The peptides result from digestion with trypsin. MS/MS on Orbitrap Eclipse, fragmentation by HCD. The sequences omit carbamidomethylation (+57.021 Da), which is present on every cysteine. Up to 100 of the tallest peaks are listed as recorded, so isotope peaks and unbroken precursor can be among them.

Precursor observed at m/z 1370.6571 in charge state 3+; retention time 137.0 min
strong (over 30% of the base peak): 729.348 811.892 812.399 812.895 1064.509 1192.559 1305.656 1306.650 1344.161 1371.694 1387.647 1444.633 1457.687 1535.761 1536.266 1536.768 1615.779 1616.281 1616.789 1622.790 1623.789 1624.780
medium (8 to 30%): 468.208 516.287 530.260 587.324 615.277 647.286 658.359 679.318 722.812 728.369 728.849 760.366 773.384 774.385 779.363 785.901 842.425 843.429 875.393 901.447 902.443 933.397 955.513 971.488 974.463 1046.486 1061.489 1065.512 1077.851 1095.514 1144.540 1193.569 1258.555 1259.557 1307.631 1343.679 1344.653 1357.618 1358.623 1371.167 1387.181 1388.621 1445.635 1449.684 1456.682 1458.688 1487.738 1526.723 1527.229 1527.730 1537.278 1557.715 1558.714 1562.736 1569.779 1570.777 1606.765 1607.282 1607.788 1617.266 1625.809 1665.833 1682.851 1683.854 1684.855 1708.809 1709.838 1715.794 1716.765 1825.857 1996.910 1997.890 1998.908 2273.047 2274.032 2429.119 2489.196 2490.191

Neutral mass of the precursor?
A neutral mass of 4108.949 Da follows from (m/z − 1.00728) × 3.

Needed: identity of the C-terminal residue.
That is arginine (R).

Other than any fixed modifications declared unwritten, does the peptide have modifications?
Modified: yes (cyclisation to pyroglutamate on the N-terminus).

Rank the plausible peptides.
1) (-17.03)-QVQEFLKDGDDVVIIGVFQGDSDPGYLQYQDAANNLR [0.99]

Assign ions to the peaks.
b4 (468.208), y4 (516.287), y5 (587.324), b5 (615.277), y6 (658.359), b12++ (679.318), b6 (728.369), b13++ (728.849), y7 (773.384), y7 isotope (774.385), y14++ (811.892), y14++ isotope (812.399), y14++ 2nd isotope (812.895), y8 (901.447), y8 isotope (902.443), b8 (971.488), y9-H2O (1046.486), y9 (1064.509), y9 isotope (1065.512), y10 (1192.559), y10 isotope (1193.569), b11 (1258.555), b11 isotope (1259.557), y11 (1305.656), y11 isotope (1306.650), b12 (1357.618), b12 isotope (1358.623), b13 (1456.682), b13 isotope (1457.687), b13 2nd isotope (1458.688), b14 (1569.779), b14 isotope (1570.777), y14 (1622.790), y14 isotope (1623.789), y14 2nd isotope (1624.780), b15-NH3 (1665.833), b15 (1682.851), b15 isotope (1683.854), b15 2nd isotope (1684.855), y18 (1996.910)

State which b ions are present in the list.
b4, b5, b6, b8, b11, b12, b13, b14 and b15.

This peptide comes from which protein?
Protein disulfide-isomerase (H671_8g19557, A0A061HWS2), residues 1020 to 1056 (other genes whose proteins hold it: 1).